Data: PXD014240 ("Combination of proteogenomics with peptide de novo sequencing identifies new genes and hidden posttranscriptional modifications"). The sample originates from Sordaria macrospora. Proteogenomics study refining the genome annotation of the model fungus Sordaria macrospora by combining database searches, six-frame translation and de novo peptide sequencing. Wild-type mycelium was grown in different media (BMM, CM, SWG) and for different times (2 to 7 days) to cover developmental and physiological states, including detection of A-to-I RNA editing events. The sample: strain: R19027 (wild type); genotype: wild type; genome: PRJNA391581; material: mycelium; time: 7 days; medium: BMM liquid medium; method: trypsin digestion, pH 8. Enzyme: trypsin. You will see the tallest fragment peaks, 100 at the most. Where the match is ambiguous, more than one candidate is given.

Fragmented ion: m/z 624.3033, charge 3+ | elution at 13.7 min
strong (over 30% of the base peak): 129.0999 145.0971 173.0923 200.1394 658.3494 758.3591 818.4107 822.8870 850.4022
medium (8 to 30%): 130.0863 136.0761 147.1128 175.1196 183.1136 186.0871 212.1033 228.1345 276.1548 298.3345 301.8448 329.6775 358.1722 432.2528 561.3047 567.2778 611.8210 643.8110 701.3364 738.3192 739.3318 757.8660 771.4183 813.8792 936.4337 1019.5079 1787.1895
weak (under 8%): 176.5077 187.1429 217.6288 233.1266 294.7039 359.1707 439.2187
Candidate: NLETHRPSPTPSDYEK
Match confidence: 0.90
Modified residues: none
Calculated monoisotopic mass: 1869.8857 Da
Error: +1.3 ppm
Matched intensity: 25%
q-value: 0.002
Protein: Asparaginase (SMACR_02440, A0A8S8ZSA7)
Protein's organism: Sordaria macrospora
Measured neutral mass: 1869.888 Da
Residues whose order the peaks leave open: N1-L2, T4-S8, P9-D13
Fragment ions: y1 (147.1128), y2 (276.1548), y3 (439.2187), y8 (936.4337), y13 2+ (757.8660), b2 (228.1345), y1-NH3 (130.0863), y14-NH3 2+ (813.8792), a2 (200.1394), internal-PSPTPS (567.2778), imm Y (136.0761)